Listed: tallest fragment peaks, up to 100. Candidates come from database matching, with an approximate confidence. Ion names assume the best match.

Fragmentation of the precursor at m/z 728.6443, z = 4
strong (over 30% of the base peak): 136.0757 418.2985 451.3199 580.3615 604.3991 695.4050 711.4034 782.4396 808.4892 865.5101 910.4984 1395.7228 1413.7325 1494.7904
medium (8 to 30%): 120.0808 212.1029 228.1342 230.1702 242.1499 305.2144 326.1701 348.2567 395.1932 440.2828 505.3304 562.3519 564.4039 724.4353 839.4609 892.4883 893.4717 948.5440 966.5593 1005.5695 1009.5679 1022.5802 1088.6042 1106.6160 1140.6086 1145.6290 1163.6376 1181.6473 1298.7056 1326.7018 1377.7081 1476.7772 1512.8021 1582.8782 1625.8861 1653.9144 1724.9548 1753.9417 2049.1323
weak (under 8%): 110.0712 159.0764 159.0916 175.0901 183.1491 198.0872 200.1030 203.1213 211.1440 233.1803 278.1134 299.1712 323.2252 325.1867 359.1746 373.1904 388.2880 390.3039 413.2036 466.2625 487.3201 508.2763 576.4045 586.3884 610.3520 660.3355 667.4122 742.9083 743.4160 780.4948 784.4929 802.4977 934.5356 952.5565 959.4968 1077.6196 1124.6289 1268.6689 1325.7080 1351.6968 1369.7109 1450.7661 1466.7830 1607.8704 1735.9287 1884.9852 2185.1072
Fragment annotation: 451.3199 y1 +K[TMTpro], 580.3615 y2 +E, 711.4034 y3 +M, 782.4396 y4 +A, 910.4984 y5 +Q, 1009.5679 y6 +V, 1140.6086 y7 +M, 1268.6689 y8 +Q, 418.2985 b1 +[TMTpro]-I, 695.4050 b3 +YN, 808.4892 b4 +L, 865.5101 b5 +G, 966.5593 b6 +T, 1124.6289 b8 +GT, 1181.6473 b9 +G, 562.3519 y2-H2O, 892.4883 y5-H2O, 893.4717 y5-NH3, 948.5440 b6-H2O, 1005.5695 b7-H2O, 1106.6160 b8-H2O, 1163.6376 b9-H2O, 1326.7018 b10-H2O, 1413.7325 b11-H2O, 1512.8021 b12-H2O, 1625.8861 b13-H2O, 1753.9417 b14-H2O, 1884.9852 b15-H2O, 390.3039 a1, 667.4122 a3, 780.4948 a4, 159.0764 internal-GT, 200.1030 internal-QA, 228.1342 internal-NL, 242.1499 internal-LQ, 278.1134 internal-YN, 299.1712 internal-VQA, 359.1746 internal-QMV, 373.1904 internal-LQM, 136.0757 immonium Y, 305.2144 cleaved tag
Suggested sequence: [TMTpro]-IYNLGTGTGYSVLQMVQAMEK[TMTpro], probability 99%
Modified residues: a TMTpro tag on the N-terminus and a TMTpro tag on K21
Formula: C117[13C]14H213N27[15N]4O38S2
Calculated mass: 2910.5480 Da
Precursor error: +0.0 ppm
Bond coverage: 15 of 20
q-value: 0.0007
Protein match: UDP-glucose 4-epimerase (Gale, P18645)
Protein's organism: Rattus norvegicus
Observed mass: 2910.548 Da
Order not fixed by the main ion series: Y2-N3, G7-T8, Y10-L13

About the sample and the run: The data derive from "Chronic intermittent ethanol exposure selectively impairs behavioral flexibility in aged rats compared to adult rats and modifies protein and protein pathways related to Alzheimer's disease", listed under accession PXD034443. The sample was prepared from Rattus norvegicus. Sample details: material: hippocampus; time: aged (70 weeks old at start); tmt mix: ethanol gavage and water gavage rats; fraction: 19. enzyme=trypsin. Spectra were acquired on Q Exactive HF.